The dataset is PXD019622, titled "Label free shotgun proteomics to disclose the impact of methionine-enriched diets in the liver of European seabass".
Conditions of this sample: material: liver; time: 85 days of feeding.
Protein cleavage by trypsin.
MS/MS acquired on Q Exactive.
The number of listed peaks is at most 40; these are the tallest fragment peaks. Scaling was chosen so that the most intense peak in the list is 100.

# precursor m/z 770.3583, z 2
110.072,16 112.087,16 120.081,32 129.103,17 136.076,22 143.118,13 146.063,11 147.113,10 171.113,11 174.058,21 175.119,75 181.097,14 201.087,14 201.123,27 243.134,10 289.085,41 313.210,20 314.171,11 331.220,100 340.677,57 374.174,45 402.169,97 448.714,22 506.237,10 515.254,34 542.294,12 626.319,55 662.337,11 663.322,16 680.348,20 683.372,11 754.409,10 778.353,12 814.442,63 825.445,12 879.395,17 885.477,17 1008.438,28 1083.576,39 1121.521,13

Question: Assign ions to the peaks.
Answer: 112.087 = immonium R-NH3; 136.076 = immonium Y; 146.063 = a1; 174.058 = b1; 175.119 = y1; 243.134 = internal LE; 289.085 = b2; 313.210 = y2-H2O; 331.220 = y2; 374.174 = a3; 402.169 = b3; 448.714 = y7²⁺; 506.237 = internal AYDR; 515.254 = b4; 626.319 = y10²⁺; 662.337 = y5-H2O; 663.322 = y5-NH3; 680.348 = y5; 778.353 = y6-NH3; 879.395 = y7-NH3; 1008.438 = y8-NH3; 1121.521 = y9-NH3

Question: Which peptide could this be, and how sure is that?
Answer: (ac)-MDILETDAYDRR
Confidence: secure
Runners-up: none

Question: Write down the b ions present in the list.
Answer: b1, b2, b3 and b4.

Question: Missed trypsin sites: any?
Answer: n = 1; after R11.

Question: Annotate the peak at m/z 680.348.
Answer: Ion: y5. m/z: 680.348. Corresponds to the last 5 residues (AYDRR), charge 1+.